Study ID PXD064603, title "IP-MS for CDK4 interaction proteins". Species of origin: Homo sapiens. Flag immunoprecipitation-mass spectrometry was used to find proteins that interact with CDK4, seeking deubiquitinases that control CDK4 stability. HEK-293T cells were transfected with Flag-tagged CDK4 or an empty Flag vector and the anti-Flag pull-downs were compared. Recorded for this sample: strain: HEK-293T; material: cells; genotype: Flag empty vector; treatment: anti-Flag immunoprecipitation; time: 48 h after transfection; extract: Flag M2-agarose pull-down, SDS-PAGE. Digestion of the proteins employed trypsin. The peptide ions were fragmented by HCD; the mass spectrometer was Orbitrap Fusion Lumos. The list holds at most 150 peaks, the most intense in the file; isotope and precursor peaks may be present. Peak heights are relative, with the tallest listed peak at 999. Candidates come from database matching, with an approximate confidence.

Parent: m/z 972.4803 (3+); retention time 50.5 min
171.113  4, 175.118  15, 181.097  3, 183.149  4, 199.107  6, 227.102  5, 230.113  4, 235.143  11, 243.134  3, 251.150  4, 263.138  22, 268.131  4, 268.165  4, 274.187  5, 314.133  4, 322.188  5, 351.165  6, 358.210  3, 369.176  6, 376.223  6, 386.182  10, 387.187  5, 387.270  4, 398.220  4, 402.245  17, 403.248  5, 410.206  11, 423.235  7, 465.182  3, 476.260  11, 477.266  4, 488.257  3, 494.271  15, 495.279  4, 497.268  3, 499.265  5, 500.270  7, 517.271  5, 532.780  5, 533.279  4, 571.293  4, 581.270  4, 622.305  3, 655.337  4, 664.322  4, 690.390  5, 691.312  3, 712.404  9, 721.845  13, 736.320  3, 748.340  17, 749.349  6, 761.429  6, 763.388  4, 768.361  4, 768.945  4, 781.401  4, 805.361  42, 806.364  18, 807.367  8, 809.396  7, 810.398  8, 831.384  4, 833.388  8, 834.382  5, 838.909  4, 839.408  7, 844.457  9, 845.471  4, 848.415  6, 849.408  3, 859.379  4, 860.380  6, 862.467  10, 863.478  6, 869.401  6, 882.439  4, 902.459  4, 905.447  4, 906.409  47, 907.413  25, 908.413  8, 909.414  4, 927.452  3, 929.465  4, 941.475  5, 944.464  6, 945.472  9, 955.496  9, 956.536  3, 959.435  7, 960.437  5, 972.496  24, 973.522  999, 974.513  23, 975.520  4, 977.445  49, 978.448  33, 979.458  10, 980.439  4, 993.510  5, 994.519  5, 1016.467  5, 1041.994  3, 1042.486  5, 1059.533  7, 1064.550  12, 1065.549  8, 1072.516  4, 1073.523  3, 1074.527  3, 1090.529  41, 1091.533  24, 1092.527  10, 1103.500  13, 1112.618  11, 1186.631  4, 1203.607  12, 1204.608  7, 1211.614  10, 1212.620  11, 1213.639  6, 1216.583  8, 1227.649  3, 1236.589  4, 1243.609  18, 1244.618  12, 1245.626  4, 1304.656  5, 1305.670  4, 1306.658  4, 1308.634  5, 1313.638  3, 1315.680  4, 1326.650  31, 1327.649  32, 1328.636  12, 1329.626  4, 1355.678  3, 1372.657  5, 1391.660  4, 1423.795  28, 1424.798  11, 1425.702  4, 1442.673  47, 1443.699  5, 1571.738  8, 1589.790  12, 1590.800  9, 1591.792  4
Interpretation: AIHTAPVATMAFDPTSTLLATGGC[Propionamide]DGAVR
Reliability: 75%
Lower-ranked matches: none of these [25%]
Observed mass: 2914.419 Da
Peak identities: 175.118 y(1) +R, 274.187 y(2) +V, 402.245 y(4) +GA, 517.271 y(5) +D, 691.312 y(6) +C[Propionamide], 748.340 y(7) +G, 805.361 y(8) +G, 906.409 y(9) +T, 977.445 y(10) +A, 1090.529 y(11) +L, 1203.607 y(12) +L, 1304.656 y(13) +T, 1589.790 y(16) +PTS, 322.188 b(3) +AIH, 423.235 b(4) +T, 494.271 b(5) +A, 690.390 b(7) +PV, 761.429 b(8) +A, 862.467 b(9) +T, 993.510 b(10) +M, 1064.550 b(11) +A, 532.780 b(11)(2+), 1211.614 b(12) +F, 1326.650 b(13) +D, 499.265 y(5)-18, 959.435 y(10)-18, 1072.516 y(11)-18, 476.260 b(5)-18, 844.457 b(9)-18, 488.257 b(10)-18(2+), 1308.634 b(13)-18, 171.113 internal VA, 181.097 internal PT-18, 199.107 internal PT, 230.113 internal ATG, 251.150 internal IH, 268.165 internal APV, 314.133 internal DPT, 387.187 internal PTST, 465.182 internal MAFD, 500.270 internal PTSTL, 571.293 internal PVATMA, 403.248 y(4) iso1, 477.266 b(5)-18 iso1, 495.279 b(5) iso1, 533.279 b(11)(2+) iso1, 749.349 y(7) iso1, 806.364 y(8) iso1, 807.367 y(8) iso2, 863.478 b(9) iso1, 907.413 y(9) iso1, 908.413 y(9) iso2, 909.414 y(9) iso3, 960.437 y(10)-18 iso1, 978.448 y(10) iso1, 979.458 y(10) iso2, 994.519 b(10) iso1, 1065.549 b(11) iso1, 1073.523 y(11)-18 iso1, 1074.527 y(11)-18 iso2, 1091.533 y(11) iso1, 1092.527 y(11) iso2, 1204.608 y(12) iso1, 1212.620 b(12) iso1, 1305.670 y(13) iso1, 1327.649 b(13) iso1, 1590.800 y(16) iso1, 1591.792 y(16) iso2